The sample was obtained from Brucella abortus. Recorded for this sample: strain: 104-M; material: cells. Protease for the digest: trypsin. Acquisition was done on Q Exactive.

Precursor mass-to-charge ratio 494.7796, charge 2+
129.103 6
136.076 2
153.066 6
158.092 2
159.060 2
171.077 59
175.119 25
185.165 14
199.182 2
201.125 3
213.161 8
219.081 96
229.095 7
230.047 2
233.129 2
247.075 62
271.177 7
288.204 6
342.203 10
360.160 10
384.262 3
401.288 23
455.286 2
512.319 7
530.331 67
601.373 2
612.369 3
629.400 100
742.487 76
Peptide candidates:
  DMLVELLR (secure, 99%)
Modifications: none
Cleavages seen: 6 of 7
Protein: Arsenate reductase (BruAb1_0995, Q57DD9)
Observed mass: 987.545 Da
Residues whose order the peaks leave open: D1-M2
Identified fragments: 175.12 -> y1 | 288.20 -> y2 | 401.29 -> y3 | 530.33 -> y4 | 629.40 -> y5 | 742.49 -> y6 | 247.08 -> b2 | 360.16 -> b3 | 158.09 -> y1-NH3 | 271.18 -> y2-NH3 | 384.26 -> y3-NH3 | 512.32 -> y4-H2O | 612.37 -> y5-NH3 | 219.08 -> a2 | 185.17 -> internal-LV-CO | 213.16 -> internal-LV | 342.20 -> internal-LVE | 455.29 -> internal-LVEL